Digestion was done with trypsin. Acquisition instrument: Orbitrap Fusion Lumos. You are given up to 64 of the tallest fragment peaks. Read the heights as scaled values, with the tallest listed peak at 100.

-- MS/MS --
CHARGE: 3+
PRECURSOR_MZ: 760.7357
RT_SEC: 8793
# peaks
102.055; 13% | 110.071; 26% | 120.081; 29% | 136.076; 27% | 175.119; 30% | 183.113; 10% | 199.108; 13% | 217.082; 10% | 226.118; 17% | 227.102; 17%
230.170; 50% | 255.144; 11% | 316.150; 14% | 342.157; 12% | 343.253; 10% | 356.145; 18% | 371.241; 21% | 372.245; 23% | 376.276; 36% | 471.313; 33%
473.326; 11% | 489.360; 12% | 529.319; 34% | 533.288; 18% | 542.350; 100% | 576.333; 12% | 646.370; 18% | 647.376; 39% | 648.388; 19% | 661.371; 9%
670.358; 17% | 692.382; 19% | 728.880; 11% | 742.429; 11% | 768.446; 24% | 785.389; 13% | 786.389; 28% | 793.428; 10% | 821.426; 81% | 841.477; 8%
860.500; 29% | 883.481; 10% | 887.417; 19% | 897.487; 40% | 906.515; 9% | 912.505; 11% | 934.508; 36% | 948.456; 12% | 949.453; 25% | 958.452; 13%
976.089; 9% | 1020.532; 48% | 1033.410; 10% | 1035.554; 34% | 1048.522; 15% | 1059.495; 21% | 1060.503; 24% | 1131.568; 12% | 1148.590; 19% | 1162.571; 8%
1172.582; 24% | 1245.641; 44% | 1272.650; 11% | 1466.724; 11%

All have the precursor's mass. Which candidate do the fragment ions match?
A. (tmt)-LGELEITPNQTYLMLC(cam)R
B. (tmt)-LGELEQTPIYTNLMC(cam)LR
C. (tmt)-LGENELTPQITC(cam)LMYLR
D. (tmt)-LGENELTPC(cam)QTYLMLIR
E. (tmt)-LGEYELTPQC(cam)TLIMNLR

E = (tmt)-LGEYELTPQC(cam)TLIMNLR. Matches (b and y ions) = 3 for A, 3 for B, 3 for C, 3 for D and 13 for E.

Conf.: almost certain, 99%
Fragment assignments: 175.119 -> y1; 533.288 -> y4; 646.370 -> y5; 860.500 -> y7; 1020.532 -> y8; 1148.590 -> y9; 1245.641 -> y10; 343.253 -> b1; 529.319 -> b3; 692.382 -> b4; 821.426 -> b5; 934.508 -> b6; 1035.554 -> b7; 742.429 -> y6-NH3; 1131.568 -> y9-NH3; 793.428 -> a5; 906.515 -> a6; 102.055 -> immonium E; 136.076 -> immonium Y; 230.170 -> tag ion
Another precursor seems to contribute: (tmt)-AAVAPEEVSEVIFGHVLTAGC(cam)GQNPVR, charge 4, m/z 759.90; its peaks: 371.241 -> y3; 372.245 -> b2; 471.313 -> b3; 542.350 -> b4; 670.358 -> y6; 768.446 -> b6; 887.417 -> y8; 897.487 -> b7; 958.452 -> y9; 1059.495 -> y10; 1172.582 -> y11